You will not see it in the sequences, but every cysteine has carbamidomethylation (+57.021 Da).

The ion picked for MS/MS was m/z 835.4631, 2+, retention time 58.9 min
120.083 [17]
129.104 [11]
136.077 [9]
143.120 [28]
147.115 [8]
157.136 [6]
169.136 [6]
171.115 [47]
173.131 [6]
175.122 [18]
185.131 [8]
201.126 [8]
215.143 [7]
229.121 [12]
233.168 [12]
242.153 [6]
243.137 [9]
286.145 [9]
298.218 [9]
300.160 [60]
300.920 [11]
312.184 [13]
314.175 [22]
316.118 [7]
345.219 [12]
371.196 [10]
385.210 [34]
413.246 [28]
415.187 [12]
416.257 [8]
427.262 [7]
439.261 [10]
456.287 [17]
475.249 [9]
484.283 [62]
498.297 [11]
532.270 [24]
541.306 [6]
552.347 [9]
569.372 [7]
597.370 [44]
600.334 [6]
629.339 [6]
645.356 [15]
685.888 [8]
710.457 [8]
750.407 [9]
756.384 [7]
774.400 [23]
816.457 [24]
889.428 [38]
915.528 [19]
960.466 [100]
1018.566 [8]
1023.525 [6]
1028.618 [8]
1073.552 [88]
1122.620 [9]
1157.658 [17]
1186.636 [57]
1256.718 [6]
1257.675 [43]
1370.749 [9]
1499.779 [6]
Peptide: AVELALLADELGYHR
Reliability: 99%
Modified residues: none
Chemical formula: C75H120N20O23
Explained intensity: 74%
Bond coverage: 13 of 14
Stretches of unproven order: A1-V2
Labelled peaks: y8+ at 960.466 | y9+ at 1073.552 | b5+ at 484.283 | b3+ at 300.160 | y10+ at 1186.636 | b2+ at 171.115 | b6+ at 597.370 | y11+ at 1257.675 | y7+ at 889.428 | b4+ at 413.246 | a2+ at 143.120 | y4+ at 532.270 | y6+ at 774.400 | internal-ELA at 314.175 | y1+ at 175.122 | a5+ at 456.287 | y5+ at 645.356 | y2+ at 312.184 | internal-DELG at 415.187 | internal-VE at 229.121 | internal-LAL at 298.218 | Y immonium at 136.077 | y13++ at 750.407 | y3+ at 475.249 | internal-EL at 243.137 | internal-VE-CO at 201.126 | y12++ at 685.888 | internal-LA at 185.131 | b7+ at 710.457 | y6-H2O+ at 756.384 | a6+ at 569.372 | internal-ADE at 316.118 | internal-EL-CO at 215.143 | internal-ELAL at 427.262 | y11++ at 629.339 | internal-LA-CO at 157.136

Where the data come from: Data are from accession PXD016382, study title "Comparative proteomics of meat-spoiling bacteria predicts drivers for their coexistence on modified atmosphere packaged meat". Sample details: material: bacterial cells; medium: meat simulation medium; time: exponential growth phase. Protease used: trypsin. Fragmentation by HCD; spectra measured on Q Exactive HF-X.